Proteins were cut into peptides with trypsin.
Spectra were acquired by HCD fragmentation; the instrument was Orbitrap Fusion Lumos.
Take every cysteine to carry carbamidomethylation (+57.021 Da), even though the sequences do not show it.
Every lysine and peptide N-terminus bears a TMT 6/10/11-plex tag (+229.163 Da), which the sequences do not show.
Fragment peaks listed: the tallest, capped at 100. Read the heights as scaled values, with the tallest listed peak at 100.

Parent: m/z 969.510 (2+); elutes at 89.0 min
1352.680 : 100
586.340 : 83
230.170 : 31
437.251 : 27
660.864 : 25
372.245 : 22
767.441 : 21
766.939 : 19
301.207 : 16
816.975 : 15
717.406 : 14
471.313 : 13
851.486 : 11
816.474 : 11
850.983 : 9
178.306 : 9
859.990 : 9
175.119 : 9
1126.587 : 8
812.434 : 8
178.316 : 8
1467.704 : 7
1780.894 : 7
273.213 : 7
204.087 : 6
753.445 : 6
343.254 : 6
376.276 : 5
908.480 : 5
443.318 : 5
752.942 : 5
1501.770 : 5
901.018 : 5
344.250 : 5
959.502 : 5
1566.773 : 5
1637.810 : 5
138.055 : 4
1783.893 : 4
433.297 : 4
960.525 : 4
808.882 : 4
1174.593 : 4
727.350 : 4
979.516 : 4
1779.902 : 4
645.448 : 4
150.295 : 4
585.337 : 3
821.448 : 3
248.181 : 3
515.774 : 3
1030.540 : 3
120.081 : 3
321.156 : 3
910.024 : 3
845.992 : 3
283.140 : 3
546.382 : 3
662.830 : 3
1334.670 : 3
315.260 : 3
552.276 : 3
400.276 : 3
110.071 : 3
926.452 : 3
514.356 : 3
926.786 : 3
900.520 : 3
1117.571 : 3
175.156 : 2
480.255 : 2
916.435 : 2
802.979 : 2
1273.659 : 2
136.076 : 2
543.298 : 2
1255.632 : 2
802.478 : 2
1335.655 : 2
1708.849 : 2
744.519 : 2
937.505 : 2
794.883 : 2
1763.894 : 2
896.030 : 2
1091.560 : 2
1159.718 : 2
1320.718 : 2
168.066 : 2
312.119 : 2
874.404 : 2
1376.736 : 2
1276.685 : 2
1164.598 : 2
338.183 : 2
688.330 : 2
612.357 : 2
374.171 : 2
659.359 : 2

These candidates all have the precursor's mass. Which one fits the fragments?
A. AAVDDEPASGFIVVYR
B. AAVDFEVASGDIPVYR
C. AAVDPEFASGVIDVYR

Option C, AAVDPEFASGVIDVYR.

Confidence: firm, 99%
Marked peaks: 175.119 (y1), 338.183 (y2), 437.251 (y3), 552.276 (y4), 821.448 (y7), 908.480 (y8), 979.516 (y9), 1126.587 (y10), 1255.632 (y11), 1352.680 (y12), 1467.704 (y13), 1566.773 (y14), 1637.810 (y15), 301.207 (b1), 372.245 (b2), 471.313 (b3), 586.340 (b4), 812.434 (b6), 959.502 (b7), 1030.540 (b8), 1117.571 (b9), 1174.593 (b10), 1273.659 (b11), 1501.770 (b13), 1763.894 (b15), 321.156 (y2-17), 1334.670 (y12-18), 1335.655 (y12-17), 273.213 (a1), 344.250 (a2), 443.318 (a3), 374.171 (int PEF), 120.081 (immonium F), 136.076 (immonium Y), 230.170 (cleaved tag)